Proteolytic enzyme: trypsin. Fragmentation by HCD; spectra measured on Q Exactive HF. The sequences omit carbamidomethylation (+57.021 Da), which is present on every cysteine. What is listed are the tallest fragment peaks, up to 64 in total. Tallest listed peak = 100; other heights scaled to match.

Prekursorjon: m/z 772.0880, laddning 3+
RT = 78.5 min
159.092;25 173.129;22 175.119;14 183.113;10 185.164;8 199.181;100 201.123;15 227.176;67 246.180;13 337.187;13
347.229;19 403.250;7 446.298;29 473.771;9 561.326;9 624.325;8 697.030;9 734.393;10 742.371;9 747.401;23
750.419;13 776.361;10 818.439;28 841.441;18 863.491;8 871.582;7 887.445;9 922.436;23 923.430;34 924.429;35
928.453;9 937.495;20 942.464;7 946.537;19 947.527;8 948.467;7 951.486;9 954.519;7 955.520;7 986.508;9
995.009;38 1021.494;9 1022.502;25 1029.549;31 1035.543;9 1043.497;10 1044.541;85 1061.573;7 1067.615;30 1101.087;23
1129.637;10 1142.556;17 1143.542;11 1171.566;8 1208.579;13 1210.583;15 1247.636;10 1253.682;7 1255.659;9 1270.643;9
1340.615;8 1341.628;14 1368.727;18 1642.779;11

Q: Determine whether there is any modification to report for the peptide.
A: Negative.

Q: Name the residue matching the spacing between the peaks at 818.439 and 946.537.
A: Here the gap is 128.098, a match for lysine (K) with its residue mass of 128.095.

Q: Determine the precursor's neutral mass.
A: 2313.242 Da, i.e. (m/z − 1.00728) × 3.

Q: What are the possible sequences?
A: ILVDLERLDWDKAWDVTVK
Match probability: 99%

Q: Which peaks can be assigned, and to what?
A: 246.180 = y2+ | 347.229 = y3+ | 446.298 = y4+ | 561.326 = y5+ | 747.401 = y6+ | 818.439 = y7+ | 946.537 = y8+ | 473.771 = y8++ | 1061.573 = y9+ | 1247.636 = y10+ | 624.325 = y10++ | 937.495 = y15++ | 995.009 = y16++ | 1044.541 = y17++ | 1101.087 = y18++ | 734.393 = y18+++ | 227.176 = b2+ | 1067.615 = b9+ | 1253.682 = b10+ | 1368.727 = b11+ | 986.508 = y16-NH3++ | 1035.543 = y17-H2O++ | 199.181 = a2+ | 173.129 = int(VT-CO) | 183.113 = int(VT-H2O) | 201.123 = int(VT) | 159.092 = W immonium